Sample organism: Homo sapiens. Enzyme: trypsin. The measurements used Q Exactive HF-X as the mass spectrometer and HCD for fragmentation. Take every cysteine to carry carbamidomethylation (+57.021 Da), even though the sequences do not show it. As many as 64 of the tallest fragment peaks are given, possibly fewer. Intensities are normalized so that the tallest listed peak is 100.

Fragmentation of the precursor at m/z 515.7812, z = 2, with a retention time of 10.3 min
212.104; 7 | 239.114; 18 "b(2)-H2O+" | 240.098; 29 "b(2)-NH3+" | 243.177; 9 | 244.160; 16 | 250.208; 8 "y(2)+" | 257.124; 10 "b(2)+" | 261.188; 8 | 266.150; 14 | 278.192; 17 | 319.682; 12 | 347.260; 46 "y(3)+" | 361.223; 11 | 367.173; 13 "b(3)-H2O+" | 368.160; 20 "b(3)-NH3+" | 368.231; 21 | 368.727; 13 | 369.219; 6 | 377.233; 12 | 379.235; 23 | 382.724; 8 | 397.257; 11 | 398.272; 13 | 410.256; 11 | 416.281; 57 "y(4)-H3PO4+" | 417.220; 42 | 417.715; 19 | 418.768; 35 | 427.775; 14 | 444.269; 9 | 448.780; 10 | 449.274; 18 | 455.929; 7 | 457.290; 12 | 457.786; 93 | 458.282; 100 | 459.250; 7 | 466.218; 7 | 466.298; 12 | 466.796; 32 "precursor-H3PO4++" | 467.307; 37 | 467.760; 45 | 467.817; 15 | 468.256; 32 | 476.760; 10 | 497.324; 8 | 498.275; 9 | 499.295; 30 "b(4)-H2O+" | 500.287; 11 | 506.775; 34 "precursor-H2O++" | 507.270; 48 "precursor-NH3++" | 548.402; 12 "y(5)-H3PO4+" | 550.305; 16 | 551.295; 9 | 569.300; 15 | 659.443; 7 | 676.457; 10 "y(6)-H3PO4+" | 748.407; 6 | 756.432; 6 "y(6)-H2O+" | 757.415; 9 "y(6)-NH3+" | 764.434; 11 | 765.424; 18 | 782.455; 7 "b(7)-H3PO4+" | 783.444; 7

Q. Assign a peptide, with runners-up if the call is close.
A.
1. QQQK[+4.0251]S[+79.9663]PVK[+4.0251] (almost certain, 99%)

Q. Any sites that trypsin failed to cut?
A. Zero missed sites.

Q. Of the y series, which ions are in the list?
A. y2 and y3.